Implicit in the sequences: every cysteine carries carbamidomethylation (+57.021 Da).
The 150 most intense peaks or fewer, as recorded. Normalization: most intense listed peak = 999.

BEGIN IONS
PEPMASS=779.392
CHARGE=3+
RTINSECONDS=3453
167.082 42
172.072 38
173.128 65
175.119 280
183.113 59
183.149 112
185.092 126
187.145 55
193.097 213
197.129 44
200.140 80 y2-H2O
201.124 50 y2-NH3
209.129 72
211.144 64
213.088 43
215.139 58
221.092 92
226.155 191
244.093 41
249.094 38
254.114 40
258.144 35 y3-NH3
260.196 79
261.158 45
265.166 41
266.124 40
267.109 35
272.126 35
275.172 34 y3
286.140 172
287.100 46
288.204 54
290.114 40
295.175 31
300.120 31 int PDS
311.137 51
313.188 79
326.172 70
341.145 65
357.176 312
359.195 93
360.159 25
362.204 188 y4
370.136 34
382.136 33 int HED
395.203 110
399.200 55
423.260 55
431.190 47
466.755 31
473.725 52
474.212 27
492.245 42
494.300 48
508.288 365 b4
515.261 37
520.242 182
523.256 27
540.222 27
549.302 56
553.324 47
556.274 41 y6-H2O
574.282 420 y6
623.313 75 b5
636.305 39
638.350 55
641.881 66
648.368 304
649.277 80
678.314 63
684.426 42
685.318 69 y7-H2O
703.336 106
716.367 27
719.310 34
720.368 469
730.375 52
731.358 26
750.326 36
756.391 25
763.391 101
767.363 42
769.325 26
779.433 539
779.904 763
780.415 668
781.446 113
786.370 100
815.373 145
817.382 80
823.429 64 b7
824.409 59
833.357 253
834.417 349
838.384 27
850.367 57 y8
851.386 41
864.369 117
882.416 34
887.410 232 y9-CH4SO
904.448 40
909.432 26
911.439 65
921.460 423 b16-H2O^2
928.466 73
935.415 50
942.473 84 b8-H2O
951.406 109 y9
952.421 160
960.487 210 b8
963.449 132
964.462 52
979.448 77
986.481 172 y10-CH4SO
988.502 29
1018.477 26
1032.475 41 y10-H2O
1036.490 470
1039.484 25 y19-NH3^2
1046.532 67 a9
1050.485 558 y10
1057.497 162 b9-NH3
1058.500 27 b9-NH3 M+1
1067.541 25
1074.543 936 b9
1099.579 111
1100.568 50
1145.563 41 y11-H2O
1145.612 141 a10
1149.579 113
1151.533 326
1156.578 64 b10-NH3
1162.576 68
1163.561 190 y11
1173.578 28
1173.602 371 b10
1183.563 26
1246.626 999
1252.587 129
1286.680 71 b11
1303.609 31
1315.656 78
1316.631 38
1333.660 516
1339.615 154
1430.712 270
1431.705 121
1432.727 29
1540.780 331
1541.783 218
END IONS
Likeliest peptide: KLHEDLSHNVLVTM(ox)EPDSGAK
Est. probability: 0.99
Could also be: -
PTMs: oxidation on M14
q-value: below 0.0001
Protein: Voltage-dependent anion-selective channel,putative (G4M1U8)
Neutral mass: 2335.154 Da
Stretches of unproven order: K1-E4, L6-S7, M14-E15, P16-D17, G19-K21
Apparently also in the isolation window: KPSPIDSADVSSLSR [z=2] - 175.119 y1, 226.155 b2, 313.188 b3, 549.302 y5, 638.350 b6, 648.368 y6, 763.391 y7, 1036.490 y10, 1149.579 y11, 1246.626 y12, 1333.660 y13, 1430.712 y14

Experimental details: The origin of the sample is Schistosoma mansoni. Recorded for this sample: material: male posterior third (back end); time: adult, 45 days after mouse infection; sex: male. Proteins were cut into peptides with trypsin.